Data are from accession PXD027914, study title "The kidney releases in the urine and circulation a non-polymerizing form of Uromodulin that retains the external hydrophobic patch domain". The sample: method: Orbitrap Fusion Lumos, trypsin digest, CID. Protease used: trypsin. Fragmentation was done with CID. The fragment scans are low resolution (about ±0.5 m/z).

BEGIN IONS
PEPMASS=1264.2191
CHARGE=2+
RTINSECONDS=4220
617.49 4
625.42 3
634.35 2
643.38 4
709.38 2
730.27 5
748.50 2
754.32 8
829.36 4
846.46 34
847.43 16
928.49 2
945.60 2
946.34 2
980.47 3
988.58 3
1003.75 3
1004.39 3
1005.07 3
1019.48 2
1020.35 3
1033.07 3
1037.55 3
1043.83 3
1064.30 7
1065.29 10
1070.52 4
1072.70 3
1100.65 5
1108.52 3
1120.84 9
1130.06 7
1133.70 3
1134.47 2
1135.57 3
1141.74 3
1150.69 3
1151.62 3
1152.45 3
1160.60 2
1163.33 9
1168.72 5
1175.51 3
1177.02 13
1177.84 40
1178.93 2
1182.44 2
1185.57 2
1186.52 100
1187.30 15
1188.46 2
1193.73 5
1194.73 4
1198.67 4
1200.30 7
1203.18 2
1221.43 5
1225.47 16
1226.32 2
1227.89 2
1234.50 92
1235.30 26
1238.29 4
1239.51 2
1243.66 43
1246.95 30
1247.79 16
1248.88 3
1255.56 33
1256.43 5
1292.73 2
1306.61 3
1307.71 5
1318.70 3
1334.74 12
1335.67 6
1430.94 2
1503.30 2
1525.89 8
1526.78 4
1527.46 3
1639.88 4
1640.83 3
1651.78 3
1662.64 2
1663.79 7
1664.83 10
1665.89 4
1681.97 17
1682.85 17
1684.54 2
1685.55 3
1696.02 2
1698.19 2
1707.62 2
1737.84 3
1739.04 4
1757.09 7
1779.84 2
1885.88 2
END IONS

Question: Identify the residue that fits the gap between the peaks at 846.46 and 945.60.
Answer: Gap of 99.14 observed, consistent with residue mass 99.07 for valine (V).

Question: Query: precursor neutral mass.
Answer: 2526.424 Da [(m/z − 1.00728) × 2].

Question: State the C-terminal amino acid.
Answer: Residue: arginine (R).

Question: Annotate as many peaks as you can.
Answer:
ion	m/z
y5	643.38
y10	1193.73
y14	1681.97
y20++	1186.52
b6	634.35
b8	846.46
b9	945.60
b10	1108.52
b12	1334.74
b20++	1120.84
y5-H2O	625.42
y6-H2O	754.32
y14-NH3	1664.83
b6-NH3	617.49
b8-NH3	829.36
b16-NH3	1739.04
b21++ or y20-H2O++	1177.02
p-H2O++	1255.56
b8 isotope	847.43
y10 isotope	1194.73
b12 isotope	1335.67
y14-NH3 isotope	1665.89
y14 isotope	1682.85

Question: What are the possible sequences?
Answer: GVALHRPDVYLLPPAREQLNLR
Chance of being right: 0.99

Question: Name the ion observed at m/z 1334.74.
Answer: That peak, m/z 1334.74, is b12: the first 12 residues (GVALHRPDVYLL), charge 1+.

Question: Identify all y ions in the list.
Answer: y5, y10, y14 and y20.